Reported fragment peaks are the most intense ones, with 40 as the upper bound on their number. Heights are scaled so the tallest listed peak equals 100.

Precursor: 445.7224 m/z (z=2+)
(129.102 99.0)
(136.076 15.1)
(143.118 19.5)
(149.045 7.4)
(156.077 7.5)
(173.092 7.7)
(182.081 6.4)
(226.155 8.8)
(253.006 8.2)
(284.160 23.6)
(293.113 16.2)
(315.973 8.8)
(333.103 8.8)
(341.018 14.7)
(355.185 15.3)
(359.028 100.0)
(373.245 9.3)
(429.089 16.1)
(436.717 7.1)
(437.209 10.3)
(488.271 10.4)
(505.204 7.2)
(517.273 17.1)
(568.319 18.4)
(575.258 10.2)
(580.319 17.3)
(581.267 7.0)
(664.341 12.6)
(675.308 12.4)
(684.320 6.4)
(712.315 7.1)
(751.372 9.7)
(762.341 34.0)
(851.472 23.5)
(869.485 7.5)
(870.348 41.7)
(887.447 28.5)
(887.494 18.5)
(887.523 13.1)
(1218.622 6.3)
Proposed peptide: KSAVGHEY (confidence 0.99)
Formula: C39H59N11O13 | Bonds covered: 5 of 7 | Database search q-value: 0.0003 | Observed mass: 889.430 Da
Peak annotations:
m/z 136.08: immonium Y
m/z 182.08: y1+
m/z 293.11: y2-H2O+
m/z 355.19: b7++
m/z 436.72: prec-H2O++
m/z 437.21: prec-NH3++
m/z 505.20: y4+
m/z 580.32: b6+
m/z 675.31: y6+
m/z 762.34: y7+

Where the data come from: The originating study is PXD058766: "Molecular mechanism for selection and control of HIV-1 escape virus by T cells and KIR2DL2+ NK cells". Species listed for the study: Homo sapiens and Human immunodeficiency virus 1. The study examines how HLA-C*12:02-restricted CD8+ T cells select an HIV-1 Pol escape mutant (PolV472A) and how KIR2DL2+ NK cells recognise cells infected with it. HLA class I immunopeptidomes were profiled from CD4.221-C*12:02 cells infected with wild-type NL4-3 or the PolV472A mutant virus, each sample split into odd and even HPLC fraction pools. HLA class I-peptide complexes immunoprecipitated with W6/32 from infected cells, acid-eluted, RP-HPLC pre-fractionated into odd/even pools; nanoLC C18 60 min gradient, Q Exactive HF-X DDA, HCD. No protease was added before measurement.